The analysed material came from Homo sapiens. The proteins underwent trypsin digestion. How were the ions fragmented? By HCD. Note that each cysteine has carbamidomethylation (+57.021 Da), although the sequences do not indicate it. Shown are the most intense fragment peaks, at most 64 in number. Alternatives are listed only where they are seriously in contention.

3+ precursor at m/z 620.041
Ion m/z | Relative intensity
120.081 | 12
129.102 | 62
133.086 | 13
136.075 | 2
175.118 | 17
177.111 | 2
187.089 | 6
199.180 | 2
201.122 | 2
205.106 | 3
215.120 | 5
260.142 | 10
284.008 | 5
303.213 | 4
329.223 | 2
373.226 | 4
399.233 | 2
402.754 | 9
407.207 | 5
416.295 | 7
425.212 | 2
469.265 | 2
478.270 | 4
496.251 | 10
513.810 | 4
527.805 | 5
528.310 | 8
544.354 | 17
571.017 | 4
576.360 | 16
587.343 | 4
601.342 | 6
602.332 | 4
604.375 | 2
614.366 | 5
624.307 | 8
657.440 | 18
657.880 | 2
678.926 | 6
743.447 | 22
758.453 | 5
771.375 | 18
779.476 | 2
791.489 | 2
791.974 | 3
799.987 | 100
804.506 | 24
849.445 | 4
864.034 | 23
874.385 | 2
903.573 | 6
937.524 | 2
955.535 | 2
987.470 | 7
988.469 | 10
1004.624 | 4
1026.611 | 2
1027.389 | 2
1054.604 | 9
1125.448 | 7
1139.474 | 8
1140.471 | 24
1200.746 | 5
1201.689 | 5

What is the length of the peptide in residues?
Number of residues: 15.

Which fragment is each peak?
{"799.987": "y13^2", "804.506": "y6", "864.034": "y14^2", "743.447": "y12^2", "657.440": "y5", "175.118": "y1", "544.354": "y4", "576.360": "y14^3", "120.081": "imm F", "260.142": "b2", "402.754": "y6^2", "1054.604": "b9", "416.295": "y3", "601.342": "b10^2", "903.573": "y7", "678.926": "y11^2", "1200.746": "y10", "527.805": "b9^2", "614.366": "parent-NH3^3", "478.270": "b8^2", "373.226": "b3", "1004.624": "y8", "303.213": "y2", "1026.611": "a9", "955.535": "b8", "937.524": "b8-H2O", "469.265": "b8-H2O^2", "399.233": "internal IER", "329.223": "y5^2", "657.880": "b11^2", "201.122": "internal VT"}

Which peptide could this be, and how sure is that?
MKIERPVTVFLQLKR
ID confidence: near certain
Other candidates: none found